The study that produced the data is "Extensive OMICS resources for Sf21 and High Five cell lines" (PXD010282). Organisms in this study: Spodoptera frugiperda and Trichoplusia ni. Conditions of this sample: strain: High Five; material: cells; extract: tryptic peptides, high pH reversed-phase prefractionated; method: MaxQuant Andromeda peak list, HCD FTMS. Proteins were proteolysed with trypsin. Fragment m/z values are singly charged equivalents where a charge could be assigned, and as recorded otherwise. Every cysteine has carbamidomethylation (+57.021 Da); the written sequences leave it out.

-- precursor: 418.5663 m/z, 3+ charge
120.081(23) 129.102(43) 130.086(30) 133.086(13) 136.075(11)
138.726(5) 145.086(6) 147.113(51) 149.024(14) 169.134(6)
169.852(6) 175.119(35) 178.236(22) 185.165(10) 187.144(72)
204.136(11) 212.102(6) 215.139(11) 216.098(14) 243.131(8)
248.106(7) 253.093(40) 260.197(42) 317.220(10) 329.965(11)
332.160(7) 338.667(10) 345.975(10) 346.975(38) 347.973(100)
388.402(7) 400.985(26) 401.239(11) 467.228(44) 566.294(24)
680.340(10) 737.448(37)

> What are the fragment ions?
147.113 -> y1+; 260.197 -> y2+; 215.139 -> b2+; 467.228 -> b4+; 566.294 -> b5+; 680.340 -> b6+; 129.102 -> y1-H2O+; 130.086 -> y1-NH3+; 332.160 -> b6-NH3++; 187.144 -> a2+

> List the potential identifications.
- TIHDVNTNVIK (confidence 99%)

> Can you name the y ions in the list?
y1 and y2.

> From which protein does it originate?
Transmembrane protein 223 (LOC118272514, A0A9R0D8W1, Spodoptera frugiperda), residues 42 to 52 (other genes whose proteins hold it: 1).